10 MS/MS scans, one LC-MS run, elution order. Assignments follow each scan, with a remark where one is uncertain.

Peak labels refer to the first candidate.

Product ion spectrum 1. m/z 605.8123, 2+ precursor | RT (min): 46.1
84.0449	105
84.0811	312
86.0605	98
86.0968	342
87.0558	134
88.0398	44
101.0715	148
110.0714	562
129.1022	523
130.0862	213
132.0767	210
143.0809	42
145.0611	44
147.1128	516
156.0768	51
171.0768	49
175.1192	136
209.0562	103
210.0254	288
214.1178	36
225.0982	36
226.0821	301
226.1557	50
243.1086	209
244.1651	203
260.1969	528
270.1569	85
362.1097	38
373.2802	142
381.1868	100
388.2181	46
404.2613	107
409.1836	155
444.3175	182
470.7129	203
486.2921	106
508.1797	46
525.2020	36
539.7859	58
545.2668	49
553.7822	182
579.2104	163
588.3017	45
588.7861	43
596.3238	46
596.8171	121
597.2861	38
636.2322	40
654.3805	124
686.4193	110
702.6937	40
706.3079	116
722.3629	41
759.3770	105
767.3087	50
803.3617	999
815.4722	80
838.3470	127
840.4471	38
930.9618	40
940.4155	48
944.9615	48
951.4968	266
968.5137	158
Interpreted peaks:
y1 +K: 147.11
y2 +L: 260.20
y3 +I: 373.28
y4 +A: 444.32
y6 +NQ: 686.42
y8 +H(+15.99)E: 968.51
b2 +NQ: 243.11
b4 +H(+15.99)E: 525.20
b6 +NQ: 767.31
b7 +A: 838.35
y1-H2O: 129.10
y1-NH3: 130.09
y8-NH3: 951.50
y9-H2O²⁺: 539.79
b2-H2O: 225.10
b2-NH3: 226.08
b4-NH3: 508.18
a1: 87.06
imm(E-H2O): 84.04
imm(K-NH3): 84.08
imm(L/I): 86.10
imm(Q): 101.07
imm(H): 110.07
Assignment: NQH(+15.99)ENQAILK [more likely than not, 75%]
Precursor neutral mass: 1209.610 Da

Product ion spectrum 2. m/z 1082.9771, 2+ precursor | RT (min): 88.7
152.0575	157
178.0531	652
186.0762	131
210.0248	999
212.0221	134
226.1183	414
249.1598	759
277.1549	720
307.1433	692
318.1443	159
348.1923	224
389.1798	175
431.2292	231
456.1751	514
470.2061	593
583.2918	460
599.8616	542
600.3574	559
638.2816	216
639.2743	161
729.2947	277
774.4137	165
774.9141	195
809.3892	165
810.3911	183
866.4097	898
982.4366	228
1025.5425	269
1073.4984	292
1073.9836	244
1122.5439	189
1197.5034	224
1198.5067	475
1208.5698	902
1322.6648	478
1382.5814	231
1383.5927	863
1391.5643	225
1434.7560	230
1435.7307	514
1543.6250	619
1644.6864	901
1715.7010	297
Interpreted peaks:
y2 +C(+57.02)K: 307.14
y3 +Y: 470.21
y4 +L: 583.29
y6 +PE: 809.39
y7 +G: 866.41
y10 +DTD: 1197.50
y12 +GQ: 1382.58
b2 +IY: 277.15
b3 +A: 348.19
b4-H2O: 431.23
a2: 249.16
y6 iso1: 810.39
y10 iso1: 1198.51
y12 iso1: 1383.59
Assignment: IYATATC(+57.02)GQDTDGPELYC(+57.02)K with an M+2 precursor [highly likely, 85%] or IYATATC(+57.02)GQ(+0.98)DTDGPELYC(+57.02)K with an M+1 precursor [less likely, 10%]
Modifications: carbamidomethylation on C7 and carbamidomethylation on C18; Precursor neutral mass: 2163.940 Da (M+2 peak)

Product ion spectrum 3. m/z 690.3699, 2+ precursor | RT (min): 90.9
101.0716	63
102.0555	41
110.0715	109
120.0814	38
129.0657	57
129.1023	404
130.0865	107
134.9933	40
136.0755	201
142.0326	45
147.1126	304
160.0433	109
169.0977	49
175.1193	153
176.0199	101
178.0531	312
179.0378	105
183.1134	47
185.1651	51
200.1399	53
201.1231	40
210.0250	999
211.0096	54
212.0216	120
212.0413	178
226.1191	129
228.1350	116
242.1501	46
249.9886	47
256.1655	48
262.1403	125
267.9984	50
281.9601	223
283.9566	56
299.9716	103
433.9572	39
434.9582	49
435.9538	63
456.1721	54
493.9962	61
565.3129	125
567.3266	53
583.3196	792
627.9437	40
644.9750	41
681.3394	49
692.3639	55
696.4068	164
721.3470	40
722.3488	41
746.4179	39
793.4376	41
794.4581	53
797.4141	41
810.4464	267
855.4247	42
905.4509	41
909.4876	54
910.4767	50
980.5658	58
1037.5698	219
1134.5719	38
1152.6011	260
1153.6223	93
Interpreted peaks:
y1 +K: 147.11
y5: 583.32
y6 +I: 696.41
y7 +N: 810.45
y10 +GGL: 1037.57
y11 +D: 1152.60
b2 +GA: 129.07
b3 +V: 228.14
b9: 797.41
y1-H2O: 129.10
y1-NH3: 130.09
y5-H2O: 565.31
a2: 101.07
a3: 200.14
imm(H): 110.07
Assignment: GAVDGGLNIPH(+15.99)SVK [about even, 40%] or GAVDGGLNIP(+15.99)HSVK [less likely, 30%]
Precursor neutral mass: 1378.725 Da

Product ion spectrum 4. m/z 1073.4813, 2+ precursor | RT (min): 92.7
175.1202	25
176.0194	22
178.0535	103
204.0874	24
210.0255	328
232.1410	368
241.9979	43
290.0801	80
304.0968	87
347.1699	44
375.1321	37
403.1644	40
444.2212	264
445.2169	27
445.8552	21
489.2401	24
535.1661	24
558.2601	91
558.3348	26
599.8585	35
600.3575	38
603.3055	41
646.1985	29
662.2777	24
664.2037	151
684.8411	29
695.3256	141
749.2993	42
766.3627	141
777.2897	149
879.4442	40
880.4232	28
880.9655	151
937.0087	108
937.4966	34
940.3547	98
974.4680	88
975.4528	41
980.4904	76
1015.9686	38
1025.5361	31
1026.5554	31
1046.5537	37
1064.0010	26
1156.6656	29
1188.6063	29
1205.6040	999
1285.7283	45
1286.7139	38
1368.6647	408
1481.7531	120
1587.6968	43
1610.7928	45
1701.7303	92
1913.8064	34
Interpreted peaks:
y1 +R: 175.12
y2 +G: 232.14
y3 +N(+0.98): 347.17
y4 +P: 444.22
y5 +N: 558.26
y6 +H: 695.33
y7 +A: 766.36
y8 +I: 879.44
y9 +T: 980.49
y11 +PQ: 1205.60
y11²⁺: 603.31
y12 +Y: 1368.66
y12²⁺: 684.84
y13 +I: 1481.75
y14 +E: 1610.79
b3 +DMG: 304.10
b4 +A: 375.13
b5 +C(+57.02): 535.17
b6 +E: 664.20
b7 +I: 777.29
b8 +Y: 940.35
b14: 1587.70
b15 +N: 1701.73
b17 +PN(+0.98): 1913.81
b6-H2O: 646.20
a7: 749.30
C(+57.02)E internal: 290.08
C(+57.02)EI internal: 403.16
Assignment: DMGAC(+57.02)EIYPQTIAHNPN(+0.98)GR with an M+1 precursor [highly likely, 90%]
Modifications: carbamidomethylation on C5 and deamidation on N17; Precursor neutral mass: 2144.948 Da (M+1 peak)

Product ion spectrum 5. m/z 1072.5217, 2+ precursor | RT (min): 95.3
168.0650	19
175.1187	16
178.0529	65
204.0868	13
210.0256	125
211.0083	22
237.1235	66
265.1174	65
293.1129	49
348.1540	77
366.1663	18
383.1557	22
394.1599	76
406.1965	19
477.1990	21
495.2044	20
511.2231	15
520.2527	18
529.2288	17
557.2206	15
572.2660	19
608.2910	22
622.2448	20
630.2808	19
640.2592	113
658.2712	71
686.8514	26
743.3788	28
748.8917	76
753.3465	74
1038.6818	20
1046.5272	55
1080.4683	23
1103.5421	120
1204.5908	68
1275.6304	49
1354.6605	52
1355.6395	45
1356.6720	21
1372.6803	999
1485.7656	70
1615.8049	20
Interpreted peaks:
y1 +R: 175.12
y10: 1046.53
y11 +G: 1103.54
y12 +T: 1204.59
y13 +A: 1275.63
y14 +P: 1372.68
y15 +I: 1485.77
y15²⁺: 743.38
b2 +TY: 265.12
b3 +T: 366.17
b4 +Y: 529.23
b5 +E: 658.27
y14-H2O: 1354.66
b3-H2O: 348.15
b4-H2O: 511.22
b5-H2O: 640.26
b6-H2O: 753.35
a2: 237.12
a5: 630.28
YE internal: 293.11
TYE internal: 394.16
YEI internal: 406.20
YTYE internal: 557.22
Assignment: TYTYEIPATGPGSNTSTINR with an M+1 precursor [almost certain, 99%]
Modifications: none; Precursor neutral mass: 2143.029 Da (M+1 peak)

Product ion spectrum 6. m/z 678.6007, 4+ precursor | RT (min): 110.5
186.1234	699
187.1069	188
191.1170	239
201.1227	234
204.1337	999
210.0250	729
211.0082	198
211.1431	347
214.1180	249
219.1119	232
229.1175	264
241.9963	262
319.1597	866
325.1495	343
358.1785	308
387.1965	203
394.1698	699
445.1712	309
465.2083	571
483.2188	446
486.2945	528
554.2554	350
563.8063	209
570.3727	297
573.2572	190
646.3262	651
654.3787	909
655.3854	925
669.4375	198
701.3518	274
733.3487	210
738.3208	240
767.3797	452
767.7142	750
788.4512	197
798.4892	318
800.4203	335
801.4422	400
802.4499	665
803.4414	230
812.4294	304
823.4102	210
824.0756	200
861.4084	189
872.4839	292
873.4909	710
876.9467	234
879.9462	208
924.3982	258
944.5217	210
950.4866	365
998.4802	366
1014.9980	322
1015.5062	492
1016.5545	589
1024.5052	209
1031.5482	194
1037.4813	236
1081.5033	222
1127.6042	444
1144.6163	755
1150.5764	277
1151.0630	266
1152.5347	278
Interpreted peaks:
y15²⁺: 876.95
y16²⁺ +F: 950.49
y17²⁺ +E: 1015.00
y20²⁺ +N(+0.98)GV: 1150.58
y20³⁺: 767.38
y22³⁺ +GL: 824.08
b9: 812.43
y14-H2O²⁺: 803.44
y20³⁺ iso1: 767.71
y17²⁺ iso1: 1015.51
Assignment: AAVGLN(+0.98)GVEFEGSKLHAEQLDKNQR [about even, 45%]
Precursor neutral mass: 2710.374 Da

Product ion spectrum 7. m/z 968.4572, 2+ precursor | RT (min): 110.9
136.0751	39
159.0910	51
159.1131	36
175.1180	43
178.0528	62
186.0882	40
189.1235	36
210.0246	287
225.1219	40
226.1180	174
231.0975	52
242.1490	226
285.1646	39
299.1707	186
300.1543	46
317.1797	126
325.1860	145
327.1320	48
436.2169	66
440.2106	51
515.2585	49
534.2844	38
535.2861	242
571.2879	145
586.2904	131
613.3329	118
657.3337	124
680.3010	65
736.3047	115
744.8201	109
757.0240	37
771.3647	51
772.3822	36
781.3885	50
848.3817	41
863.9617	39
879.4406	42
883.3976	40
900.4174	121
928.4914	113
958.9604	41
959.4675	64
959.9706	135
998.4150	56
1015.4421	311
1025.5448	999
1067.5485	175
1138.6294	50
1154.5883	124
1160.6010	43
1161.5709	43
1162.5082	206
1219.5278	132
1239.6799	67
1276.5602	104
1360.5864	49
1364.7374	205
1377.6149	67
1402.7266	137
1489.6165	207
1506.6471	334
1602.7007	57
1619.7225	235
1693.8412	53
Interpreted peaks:
y2 +GL: 189.12
y3 +Q: 317.18
b2 +QR: 285.16
b4 +TE: 515.26
b5 +A: 586.29
b6 +A: 657.33
b7 +N: 771.36
b8 +E: 900.42
b9 +D: 1015.44
b10 +F: 1162.51
b11 +G: 1219.53
b12 +G: 1276.56
b13 +T: 1377.61
b14 +E: 1506.65
b15 +L: 1619.72
y3-H2O: 299.17
y3-NH3: 300.15
b8-NH3: 883.40
b9-NH3: 998.42
b13-NH3: 1360.59
b13-H2O²⁺: 680.30
b14-NH3: 1489.62
b14-H2O²⁺: 744.82
b15-NH3: 1602.70
parent-H2O²⁺: 959.47
parent-H2O²⁺ iso1: 959.97
Assignment: QRTEAANEDFGGTELQGL [almost certain, 99%]
Modifications: none; Precursor neutral mass: 1934.900 Da; Cleavage: one end was not made by the enzyme

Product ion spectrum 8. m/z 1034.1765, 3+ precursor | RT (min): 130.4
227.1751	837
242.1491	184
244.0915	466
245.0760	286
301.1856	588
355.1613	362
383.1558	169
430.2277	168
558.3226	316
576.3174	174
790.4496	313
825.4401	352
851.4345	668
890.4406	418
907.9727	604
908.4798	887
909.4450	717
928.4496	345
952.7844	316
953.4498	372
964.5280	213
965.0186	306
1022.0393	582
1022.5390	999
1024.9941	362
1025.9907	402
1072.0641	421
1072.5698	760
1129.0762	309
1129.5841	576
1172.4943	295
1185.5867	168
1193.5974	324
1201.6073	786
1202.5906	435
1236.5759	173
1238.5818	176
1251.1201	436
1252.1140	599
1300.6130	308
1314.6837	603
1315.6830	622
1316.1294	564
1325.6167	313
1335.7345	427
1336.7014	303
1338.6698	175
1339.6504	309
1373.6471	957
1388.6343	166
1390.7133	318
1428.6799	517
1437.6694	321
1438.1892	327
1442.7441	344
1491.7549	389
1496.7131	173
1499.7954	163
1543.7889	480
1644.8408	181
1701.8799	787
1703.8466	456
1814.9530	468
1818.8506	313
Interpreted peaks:
y3 +GPK: 301.19
y4 +E: 430.23
y10: 1072.57
y11 +E: 1201.61
y12 +I: 1314.68
y13 +Q: 1442.74
y14 +T: 1543.79
y15 +T: 1644.84
y16 +G: 1701.88
y16²⁺: 851.43
y17 +L: 1814.95
y17²⁺: 907.97
y18²⁺ +I: 964.53
y19²⁺ +D: 1022.04
y21²⁺ +DV: 1129.08
y22²⁺ +E: 1193.60
y23²⁺ +D: 1251.12
b2 +IL: 227.18
b10: 1172.49
b26²⁺: 1428.68
b13-H2O: 1437.67
y17²⁺ iso1: 908.48
y19²⁺ iso1: 1022.54
y21²⁺ iso1: 1129.58
y12 iso1: 1315.68
Assignment: ILQDEDEDVDILGTTQIENTAEKVEGPK with an M+1 precursor [highly likely, 90%] or ILQ(+0.98)DEDEDVDILGTTQIENTAEKVEGPK [less likely, 5%]
Modifications: none; Precursor neutral mass: 3099.508 Da (M+1 peak)

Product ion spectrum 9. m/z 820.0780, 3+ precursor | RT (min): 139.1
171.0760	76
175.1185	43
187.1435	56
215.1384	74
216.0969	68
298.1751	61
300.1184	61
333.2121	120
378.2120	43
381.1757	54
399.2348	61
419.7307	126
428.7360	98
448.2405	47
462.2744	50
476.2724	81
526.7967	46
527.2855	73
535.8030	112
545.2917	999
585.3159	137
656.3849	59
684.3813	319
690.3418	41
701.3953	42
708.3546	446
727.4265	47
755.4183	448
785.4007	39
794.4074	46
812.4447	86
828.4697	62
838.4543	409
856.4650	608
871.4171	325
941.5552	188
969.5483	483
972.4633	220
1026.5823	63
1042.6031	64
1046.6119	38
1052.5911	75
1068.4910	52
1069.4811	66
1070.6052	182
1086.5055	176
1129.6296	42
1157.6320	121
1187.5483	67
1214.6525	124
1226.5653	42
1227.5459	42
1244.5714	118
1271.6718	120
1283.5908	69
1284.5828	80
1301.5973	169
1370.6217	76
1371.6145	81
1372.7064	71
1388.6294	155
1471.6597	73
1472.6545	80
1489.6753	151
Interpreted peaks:
y11: 1187.55
y12 +G: 1244.57
b3 +RLE: 399.23
b4 +W: 585.32
b5 +V: 684.38
b6 +A: 755.42
b6²⁺: 378.21
b10: 1214.65
b11 +G: 1271.67
y12-H2O: 1226.57
y12-NH3: 1227.55
y20-NH3²⁺: 1086.51
a5: 656.38
a6: 727.43
Assignment: RLEWVAYIS(-18.01)NGGGSTYYPDTVK [less likely, 25%]
Precursor neutral mass: 2457.212 Da

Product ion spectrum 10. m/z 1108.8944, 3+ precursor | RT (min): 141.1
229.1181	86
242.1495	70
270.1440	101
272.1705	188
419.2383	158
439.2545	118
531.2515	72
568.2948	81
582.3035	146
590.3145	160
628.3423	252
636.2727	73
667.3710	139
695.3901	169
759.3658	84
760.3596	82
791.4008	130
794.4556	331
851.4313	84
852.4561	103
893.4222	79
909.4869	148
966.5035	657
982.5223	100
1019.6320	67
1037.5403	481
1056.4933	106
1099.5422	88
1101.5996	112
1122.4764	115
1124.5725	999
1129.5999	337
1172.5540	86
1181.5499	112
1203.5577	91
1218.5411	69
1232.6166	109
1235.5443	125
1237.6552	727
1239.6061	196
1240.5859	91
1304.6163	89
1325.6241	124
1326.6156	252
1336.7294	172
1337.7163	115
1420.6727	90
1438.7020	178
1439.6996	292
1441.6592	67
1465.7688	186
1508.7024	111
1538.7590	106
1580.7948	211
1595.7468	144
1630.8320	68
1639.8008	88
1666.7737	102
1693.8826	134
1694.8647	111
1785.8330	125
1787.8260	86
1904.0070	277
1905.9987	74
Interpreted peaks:
y2 +PR: 272.17
y3 +F: 419.24
y4 +Y: 582.30
y5 +L: 695.39
y6 +V: 794.46
y7 +D: 909.49
y8 +G: 966.50
y9 +A: 1037.54
y10 +S: 1124.57
y11 +L: 1237.66
y12 +V: 1336.73
y13 +E: 1465.77
y14 +D: 1580.79
y15 +I: 1693.88
y17 +PI: 1904.01
y20²⁺ +LGK: 1101.60
b10: 1122.48
b11 +L: 1235.54
b13 +GK: 1420.67
b14²⁺ +P: 759.37
b3-H2O: 270.14
b11-NH3: 1218.54
ID internal: 229.12
QL internal: 242.15
PIID internal: 439.25
PIIDE internal: 568.29
Assignment: ISSGNYDQEQLGKPIIDEVLSAGDVLYFPR with an M+1 precursor [highly likely, 85%]
Modifications: none; Precursor neutral mass: 3323.661 Da (M+1 peak)

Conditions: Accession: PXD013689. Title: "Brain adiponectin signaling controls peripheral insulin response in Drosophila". Sample species: Drosophila melanogaster. Co-immunoprecipitation mass spectrometry was used to find endogenous interactors of the Drosophila adiponectin receptor (AdipoR). Myc-tagged AdipoR was pulled down with anti-Myc beads from larvae that express it ubiquitously. Wild-type larvae and larvae expressing an unrelated Myc-tagged seven-pass membrane protein (Smo-myc) served as negative controls, and co-expression with human adiponectin served as a positive control, each in triplicate. Anti-Myc µMACS immunoprecipitation from whole larval lysate, SDS elution, trypsin digestion, nanoLC-MS/MS on EASY-nLC 1000 with Q Exactive Plus; Mascot/Proline identification, spectral-count quantification with an edgeR negative-binomial test. Peptides were produced with trypsin as the protease.